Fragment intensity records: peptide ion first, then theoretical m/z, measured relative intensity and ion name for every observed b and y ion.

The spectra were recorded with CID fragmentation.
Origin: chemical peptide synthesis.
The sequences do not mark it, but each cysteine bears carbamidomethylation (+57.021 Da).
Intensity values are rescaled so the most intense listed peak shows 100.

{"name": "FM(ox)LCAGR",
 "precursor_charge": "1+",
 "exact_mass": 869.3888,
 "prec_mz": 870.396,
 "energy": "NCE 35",
 "m_z": [295.111, 303.178, 408.195, 463.208, 568.226, 576.292, 639.263, 696.284, 723.328],
 "abundance": [8, 3, 13, 16, 21, 100, 38, 44, 42],
 "label": ["b2+", "y3+", "b3+", "y4+", "b4+", "y5+", "b5+", "b6+", "y6+"]}

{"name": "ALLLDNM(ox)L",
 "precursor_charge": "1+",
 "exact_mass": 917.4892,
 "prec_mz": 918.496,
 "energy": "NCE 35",
 "m_z": [279.137, 298.213, 393.180, 411.297, 508.207, 526.324, 621.291, 640.366, 734.375, 787.402, 847.459],
 "abundance": [5, 5, 27, 5, 37, 10, 82, 22, 91, 100, 1],
 "label": ["y2+", "b3+", "y3+", "b4+", "y4+", "b5+", "y5+", "b6+", "y6+", "b7+", "y7+"]}

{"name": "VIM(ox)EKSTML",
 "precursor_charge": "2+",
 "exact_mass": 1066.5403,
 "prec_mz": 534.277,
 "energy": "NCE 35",
 "m_z": [213.160, 263.142, 352.686, 360.195, 364.190, 403.210, 428.201, 451.222, 468.730, 484.743, 489.238, 579.317, 617.333, 704.365, 708.360, 805.412, 855.395, 936.453, 968.479],
 "abundance": [22, 10, 1, 16, 1, 9, 32, 8, 54, 24, 7, 8, 6, 3, 27, 14, 100, 38, 2],
 "label": ["b2+", "y2+", "b6++", "b3+", "y3+", "b7++", "y7++", "y4+", "b8++", "y8++", "b4+", "y5+", "b5+", "b6+", "y6+", "b7+", "y7+", "b8+", "y8+"]}

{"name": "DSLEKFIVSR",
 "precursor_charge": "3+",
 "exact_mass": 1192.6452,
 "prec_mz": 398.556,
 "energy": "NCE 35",
 "m_z": [175.119, 181.113, 203.066, 237.655, 262.151, 311.190, 316.150, 360.682, 361.219, 375.237, 417.224, 439.758, 445.193, 466.758, 474.303, 496.300, 539.816, 573.288, 621.372, 720.356, 833.440],
 "abundance": [15, 9, 15, 11, 25, 7, 3, 13, 100, 7, 19, 28, 5, 8, 11, 68, 4, 3, 1, 24, 5],
 "label": ["y1+", "y3++", "b2+", "y4++", "y2+", "y5++", "b3+", "b6++", "y3+", "y6++", "b7++", "y7++", "b4+", "b8++", "y4+", "y8++", "y9++", "b5+", "y5+", "b6+", "b7+"]}